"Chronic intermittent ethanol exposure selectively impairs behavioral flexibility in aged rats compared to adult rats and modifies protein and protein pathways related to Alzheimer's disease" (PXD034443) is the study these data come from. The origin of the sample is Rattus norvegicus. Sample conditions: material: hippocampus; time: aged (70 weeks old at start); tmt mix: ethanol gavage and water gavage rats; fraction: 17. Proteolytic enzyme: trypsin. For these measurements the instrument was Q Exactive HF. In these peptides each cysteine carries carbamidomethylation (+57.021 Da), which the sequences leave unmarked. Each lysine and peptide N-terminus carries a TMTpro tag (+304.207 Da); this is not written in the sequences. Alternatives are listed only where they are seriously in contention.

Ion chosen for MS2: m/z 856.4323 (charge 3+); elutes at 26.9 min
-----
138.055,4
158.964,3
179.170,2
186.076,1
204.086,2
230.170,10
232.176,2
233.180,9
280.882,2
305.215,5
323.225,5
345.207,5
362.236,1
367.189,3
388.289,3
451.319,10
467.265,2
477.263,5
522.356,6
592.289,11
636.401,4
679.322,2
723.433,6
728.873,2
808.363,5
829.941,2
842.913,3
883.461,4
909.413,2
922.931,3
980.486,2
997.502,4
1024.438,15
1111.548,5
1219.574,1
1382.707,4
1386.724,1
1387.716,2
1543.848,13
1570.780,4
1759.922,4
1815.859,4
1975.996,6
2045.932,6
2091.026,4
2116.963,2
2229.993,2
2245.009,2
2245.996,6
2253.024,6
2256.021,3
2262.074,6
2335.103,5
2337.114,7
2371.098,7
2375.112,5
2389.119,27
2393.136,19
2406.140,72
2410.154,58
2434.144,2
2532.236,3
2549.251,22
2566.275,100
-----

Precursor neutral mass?
The m/z less the proton mass (1.00728), all multiplied by 3, is 2566.275 Da.

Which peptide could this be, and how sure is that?
GDDSETDKNNCSNAK
Probability correct: 0.99

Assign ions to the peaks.
- tag ion, 305.215
- b1, 362.236
- y1, 451.319
- b2, 477.263
- y2, 522.356
- b3, 592.289
- y3, 636.401
- b4, 679.322
- y4, 723.433
- b8++, 728.873
- b5, 808.363
- y9++, 829.941
- b10++, 842.913
- y5, 883.461
- b6, 909.413
- b11++, 922.931
- y6-NH3, 980.486
- y6, 997.502
- b7, 1024.438
- y7, 1111.548
- y8, 1543.848
- b9, 1570.780
- y10, 1759.922
- y12, 1975.996
- b13, 2045.932
- y13, 2091.026
- b14, 2116.963

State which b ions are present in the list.
b1, b2, b3, b4, b5, b6, b7, b8, b9, b10, b11, b13 and b14.

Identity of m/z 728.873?
The m/z 728.873 peak is b8++, meaning the first 8 residues (GDDSETDK), charge 2+.